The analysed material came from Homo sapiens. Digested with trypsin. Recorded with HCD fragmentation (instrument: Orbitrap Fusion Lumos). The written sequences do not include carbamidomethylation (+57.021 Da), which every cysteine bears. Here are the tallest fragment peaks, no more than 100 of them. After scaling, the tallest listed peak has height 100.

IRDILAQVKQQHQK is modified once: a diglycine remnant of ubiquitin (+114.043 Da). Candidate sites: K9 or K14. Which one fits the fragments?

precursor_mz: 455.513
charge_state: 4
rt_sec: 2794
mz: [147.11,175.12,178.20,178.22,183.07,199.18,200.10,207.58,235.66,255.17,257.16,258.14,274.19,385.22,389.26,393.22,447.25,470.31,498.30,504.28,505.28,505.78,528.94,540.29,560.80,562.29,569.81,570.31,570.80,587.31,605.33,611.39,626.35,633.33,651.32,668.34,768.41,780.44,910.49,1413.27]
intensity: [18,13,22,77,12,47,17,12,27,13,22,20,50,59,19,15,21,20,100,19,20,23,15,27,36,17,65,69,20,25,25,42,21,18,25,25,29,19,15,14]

Compatible with y1 at 147.11, y4 at 540.29 and y5 at 668.34: K9. Not compatible: K14. K9 is the modified position, so the peptide reads IRDILAQVK(+114.04)QQHQK.

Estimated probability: 0.99
Assigned peaks: 498.30 b4, 385.22 b3, 611.39 b5, 560.80 y8-NH3^2, 540.29 y4, 668.34 y5, 651.32 y5-NH3, 257.16 y2-H2O, 258.14 y2-NH3, 505.28 y7^2, 470.31 a4, 147.11 y1, 910.49 y6